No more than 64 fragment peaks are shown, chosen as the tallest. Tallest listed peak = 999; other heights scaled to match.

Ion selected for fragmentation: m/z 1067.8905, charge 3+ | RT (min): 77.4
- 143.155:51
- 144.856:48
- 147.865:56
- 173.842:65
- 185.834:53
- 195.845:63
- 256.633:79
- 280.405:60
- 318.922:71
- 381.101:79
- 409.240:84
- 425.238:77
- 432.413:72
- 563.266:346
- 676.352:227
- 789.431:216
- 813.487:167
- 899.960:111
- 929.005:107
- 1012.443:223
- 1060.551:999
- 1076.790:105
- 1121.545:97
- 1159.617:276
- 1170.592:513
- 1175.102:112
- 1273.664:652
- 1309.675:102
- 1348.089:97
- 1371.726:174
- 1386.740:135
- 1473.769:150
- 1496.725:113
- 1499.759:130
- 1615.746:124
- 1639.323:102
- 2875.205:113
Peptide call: FKPDVIINTGSAGALDESLNVGDVLISDDVK
Posterior probability: 45%
Next best: FKPDVIINTGSAGALDESLNVGDVIISDDVK, 45%
The I/L forms fit the peaks equally well.
Annotated peaks, taking the likeliest candidate:
425.238,int PDVI
563.266,y(5)
676.352,y(6)
789.431,y(7)
813.487,b(7)
1060.551,y(10)
1159.617,y(11)
1273.664,y(12)
1371.726,b(14)
1386.740,y(13)
1473.769,y(14)

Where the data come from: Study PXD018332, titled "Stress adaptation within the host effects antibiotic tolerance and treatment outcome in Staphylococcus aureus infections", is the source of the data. Sample origin: Staphylococcus aureus. The digesting enzyme was trypsin. MS instrument: Q Exactive.